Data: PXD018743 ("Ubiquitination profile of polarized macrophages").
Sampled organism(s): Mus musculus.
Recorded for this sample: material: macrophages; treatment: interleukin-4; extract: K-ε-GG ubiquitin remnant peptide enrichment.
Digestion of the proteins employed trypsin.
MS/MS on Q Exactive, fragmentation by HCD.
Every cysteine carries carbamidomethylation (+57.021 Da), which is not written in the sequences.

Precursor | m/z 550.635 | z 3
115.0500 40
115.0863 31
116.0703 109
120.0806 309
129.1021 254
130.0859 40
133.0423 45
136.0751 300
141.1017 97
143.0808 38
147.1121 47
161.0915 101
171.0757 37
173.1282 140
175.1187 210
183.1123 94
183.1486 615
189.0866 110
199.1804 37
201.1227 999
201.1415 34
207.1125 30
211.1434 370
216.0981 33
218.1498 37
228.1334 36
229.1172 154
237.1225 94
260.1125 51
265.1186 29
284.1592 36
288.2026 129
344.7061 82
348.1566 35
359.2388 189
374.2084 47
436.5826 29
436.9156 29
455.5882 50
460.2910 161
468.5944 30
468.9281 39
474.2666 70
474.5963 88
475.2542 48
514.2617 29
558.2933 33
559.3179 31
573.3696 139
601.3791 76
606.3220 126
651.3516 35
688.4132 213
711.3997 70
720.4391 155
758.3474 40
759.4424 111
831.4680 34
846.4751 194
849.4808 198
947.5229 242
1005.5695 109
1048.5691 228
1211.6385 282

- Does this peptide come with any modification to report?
  Yes. To report: a diglycine remnant of ubiquitin on K11.

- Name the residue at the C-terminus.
  Arginine, R.

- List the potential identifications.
  DLPIYTTSASK[+114.0429]AIR
Probability: 99%
Other candidates: nothing close

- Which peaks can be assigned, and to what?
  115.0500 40 unassigned
115.0863 31 unassigned
116.0703 109 unassigned
120.0806 309 unassigned
129.1021 254 unassigned
130.0859 40 unassigned
133.0423 45 unassigned
136.0751 300 Y immonium
141.1017 97 unassigned
143.0808 38 unassigned
147.1121 47 unassigned
161.0915 101 int TS-CO
171.0757 37 int TS-H2O
173.1282 140 unassigned
175.1187 210 y1
183.1123 94 unassigned
183.1486 615 int LP-CO
189.0866 110 int TS
199.1804 37 unassigned
201.1227 999 a2
201.1415 34 unassigned
207.1125 30 unassigned
211.1434 370 int LP
216.0981 33 unassigned
218.1498 37 unassigned
228.1334 36 unassigned
229.1172 154 b2
237.1225 94 int YT-CO
260.1125 51 unassigned
265.1186 29 int YT
284.1592 36 unassigned
288.2026 129 y2
344.7061 82 y5²⁺
348.1566 35 unassigned
359.2388 189 y3
374.2084 47 int PIY
436.5826 29 unassigned
436.9156 29 unassigned
455.5882 50 unassigned
460.2910 161 unassigned
468.5944 30 unassigned
468.9281 39 unassigned
474.2666 70 y8²⁺
474.5963 88 y12³⁺
475.2542 48 int PIYT
514.2617 29 unassigned
558.2933 33 unassigned
559.3179 31 unassigned
573.3696 139 unassigned
601.3791 76 y4
606.3220 126 y10²⁺
651.3516 35 unassigned
688.4132 213 y5
711.3997 70 y12²⁺
720.4391 155 unassigned
758.3474 40 unassigned
759.4424 111 y6
831.4680 34 unassigned
846.4751 194 y7
849.4808 198 unassigned
947.5229 242 y8
1005.5695 109 unassigned
1048.5691 228 y9
1211.6385 282 y10